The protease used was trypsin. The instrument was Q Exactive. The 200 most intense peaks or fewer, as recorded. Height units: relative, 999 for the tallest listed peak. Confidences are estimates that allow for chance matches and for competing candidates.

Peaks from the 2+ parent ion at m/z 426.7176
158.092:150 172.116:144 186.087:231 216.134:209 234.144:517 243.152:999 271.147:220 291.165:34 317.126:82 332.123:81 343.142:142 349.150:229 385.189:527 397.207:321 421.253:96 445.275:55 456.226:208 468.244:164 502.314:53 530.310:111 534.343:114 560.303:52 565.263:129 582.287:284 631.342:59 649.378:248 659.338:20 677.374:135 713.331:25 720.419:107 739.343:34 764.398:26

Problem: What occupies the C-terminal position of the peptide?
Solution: K, that is, lysine.

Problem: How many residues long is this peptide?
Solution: Length: 9 residues.

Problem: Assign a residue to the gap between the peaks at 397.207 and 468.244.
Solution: The step is 71.037; alanine (A) has residue mass 71.037 and matches it.

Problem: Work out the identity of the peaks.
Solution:
y2 +SK 234.14
y3 +Y 397.21
y4 +A 468.24
y6 +GG 582.29
y2-H2O 216.13
y6-NH3 565.26
int AGG 186.09
int GGAY 349.15

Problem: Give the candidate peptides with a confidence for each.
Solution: QAAGGAYSK (prob. 90%)

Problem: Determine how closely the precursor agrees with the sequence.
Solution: The calculated m/z is 426.7141, so the error is +8.1 ppm.

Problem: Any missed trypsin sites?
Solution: Zero missed sites.

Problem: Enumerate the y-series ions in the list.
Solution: y2, y3, y4 and y6.